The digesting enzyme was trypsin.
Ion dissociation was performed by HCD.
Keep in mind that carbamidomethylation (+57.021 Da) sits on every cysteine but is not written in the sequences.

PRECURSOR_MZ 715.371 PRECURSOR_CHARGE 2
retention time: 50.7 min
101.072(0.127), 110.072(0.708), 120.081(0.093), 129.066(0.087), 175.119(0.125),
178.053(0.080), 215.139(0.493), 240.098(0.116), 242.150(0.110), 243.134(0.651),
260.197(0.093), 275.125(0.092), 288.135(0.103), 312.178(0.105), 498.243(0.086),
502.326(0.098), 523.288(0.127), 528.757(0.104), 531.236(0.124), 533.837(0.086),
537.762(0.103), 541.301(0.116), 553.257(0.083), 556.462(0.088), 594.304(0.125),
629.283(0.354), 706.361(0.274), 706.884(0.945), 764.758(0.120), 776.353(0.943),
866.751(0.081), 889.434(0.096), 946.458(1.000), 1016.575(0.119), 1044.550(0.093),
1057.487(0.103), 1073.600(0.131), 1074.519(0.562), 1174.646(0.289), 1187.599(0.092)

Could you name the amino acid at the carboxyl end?
Arginine [R].

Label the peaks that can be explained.
175.119 y1
312.178 y2
498.243 y4
629.283 y5
776.353 y6
889.434 y7
946.458 y8
1074.519 y9
537.762 y9²⁺
1187.599 y10
594.304 y10²⁺
243.134 b2
541.301 b5
1057.487 y9-NH3
528.757 y9-H2O²⁺
523.288 b5-H2O
215.139 a2
706.361 prec-H2O²⁺
242.150 IQ internal
101.072 immonium Q
110.072 immonium H
120.081 immonium F

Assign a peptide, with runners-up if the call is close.
ELIQGIFMGEHR
Conf.: almost certain
Not ruled out: nothing close

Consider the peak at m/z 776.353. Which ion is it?
The peak at m/z 776.353 belongs to y6, i.e. the last 6 residues (FMGEHR), charge 1+.

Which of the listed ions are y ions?
y1, y2, y4, y5, y6, y7, y8, y9 and y10.